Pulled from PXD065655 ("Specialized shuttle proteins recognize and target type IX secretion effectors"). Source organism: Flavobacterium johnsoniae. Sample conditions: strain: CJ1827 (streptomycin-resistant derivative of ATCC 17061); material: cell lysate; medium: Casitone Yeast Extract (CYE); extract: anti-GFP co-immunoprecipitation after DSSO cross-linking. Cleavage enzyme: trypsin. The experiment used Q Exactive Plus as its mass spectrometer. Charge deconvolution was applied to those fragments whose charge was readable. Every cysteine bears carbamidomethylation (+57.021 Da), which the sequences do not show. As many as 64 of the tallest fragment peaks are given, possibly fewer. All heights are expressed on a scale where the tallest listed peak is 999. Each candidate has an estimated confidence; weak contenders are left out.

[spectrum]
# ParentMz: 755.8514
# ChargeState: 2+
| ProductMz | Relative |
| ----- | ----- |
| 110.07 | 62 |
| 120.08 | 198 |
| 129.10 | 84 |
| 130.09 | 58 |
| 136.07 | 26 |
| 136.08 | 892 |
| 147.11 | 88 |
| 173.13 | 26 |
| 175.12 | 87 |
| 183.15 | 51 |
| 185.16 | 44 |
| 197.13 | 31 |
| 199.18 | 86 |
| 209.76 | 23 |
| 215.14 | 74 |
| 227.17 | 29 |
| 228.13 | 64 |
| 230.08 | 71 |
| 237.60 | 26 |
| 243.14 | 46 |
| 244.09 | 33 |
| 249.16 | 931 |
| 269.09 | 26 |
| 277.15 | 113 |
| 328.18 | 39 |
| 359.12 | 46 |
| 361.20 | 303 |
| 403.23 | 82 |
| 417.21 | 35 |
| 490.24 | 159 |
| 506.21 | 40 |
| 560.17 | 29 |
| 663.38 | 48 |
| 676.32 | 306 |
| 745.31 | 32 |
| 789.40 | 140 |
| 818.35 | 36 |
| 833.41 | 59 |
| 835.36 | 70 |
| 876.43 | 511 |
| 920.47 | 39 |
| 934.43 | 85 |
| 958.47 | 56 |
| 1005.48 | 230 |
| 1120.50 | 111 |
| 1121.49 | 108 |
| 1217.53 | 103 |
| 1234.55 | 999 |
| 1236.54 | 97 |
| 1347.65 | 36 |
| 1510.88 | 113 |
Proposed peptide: YINDESLWEWR (confidence 99%)
Mods: none
Molecular formula: C70H95N17O21
Calculated monoisotopic mass: 1509.6888 Da
Share of listed intensity explained: 72%
Backbone bonds with an ion: 9 of 10
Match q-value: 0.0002
Taxon: Flavobacterium johnsoniae
Neutral mass: 1509.688 Da
Order not shown by the fragments: Y1-I2
Matched peaks: imm(Y) (136.08); y1 (175.12); internal-IN (228.13); internal-ND (230.08); a2 (249.16); b2 (277.15); internal-NDE (359.12); y2 (361.20); y3 (490.24); y4 (676.32); y5 (789.40); b7-NH3 (818.35); y6 (876.43); y7 (1005.48); y8 (1120.50); y9-NH3 (1217.53); y9 (1234.55)